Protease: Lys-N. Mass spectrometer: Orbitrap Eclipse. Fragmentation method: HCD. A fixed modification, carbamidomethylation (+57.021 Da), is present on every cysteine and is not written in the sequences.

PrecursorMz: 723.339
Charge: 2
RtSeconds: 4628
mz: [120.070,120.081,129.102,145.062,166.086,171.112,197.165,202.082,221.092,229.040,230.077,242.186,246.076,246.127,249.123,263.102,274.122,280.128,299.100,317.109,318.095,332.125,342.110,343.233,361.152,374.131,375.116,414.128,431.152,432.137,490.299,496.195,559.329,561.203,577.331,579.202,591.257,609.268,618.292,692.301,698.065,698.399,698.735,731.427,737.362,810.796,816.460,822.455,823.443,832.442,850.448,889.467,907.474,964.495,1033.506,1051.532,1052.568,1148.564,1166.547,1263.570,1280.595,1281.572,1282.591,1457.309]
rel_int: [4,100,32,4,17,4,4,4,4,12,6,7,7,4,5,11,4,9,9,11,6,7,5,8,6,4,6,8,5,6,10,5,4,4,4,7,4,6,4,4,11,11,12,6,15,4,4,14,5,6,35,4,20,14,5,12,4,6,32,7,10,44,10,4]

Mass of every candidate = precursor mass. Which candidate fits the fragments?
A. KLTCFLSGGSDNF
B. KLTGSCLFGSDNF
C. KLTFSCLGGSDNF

C. Totals of matched b and y ions: 10 for A, 9 for B and 13 for C.

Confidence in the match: high, 99%
What each peak is:
y1: 166.09
y2: 280.13
b2: 242.19
b3: 343.23
b4: 490.30
b5: 577.33
b6: 737.36
b7: 850.45
b8: 907.47
b9: 964.50
b10: 1051.53
b11: 1166.55
b12: 1280.60
y2-NH3: 263.10
y6-NH3: 579.20
b5-H2O: 559.33
b7-H2O: 832.44
b8-H2O: 889.47
b10-H2O: 1033.51
b12-NH3: 1263.57
a7: 822.46
internal-GS: 145.06
internal-LG: 171.11
internal-GGS: 202.08
internal-DN: 230.08
internal-CL-CO: 246.13
internal-TF: 249.12
internal-CL: 274.12
internal-SDN-H2O: 299.10
internal-SDN: 317.11
internal-SCL: 361.15
internal-GSDN: 374.13
Imm-F: 120.08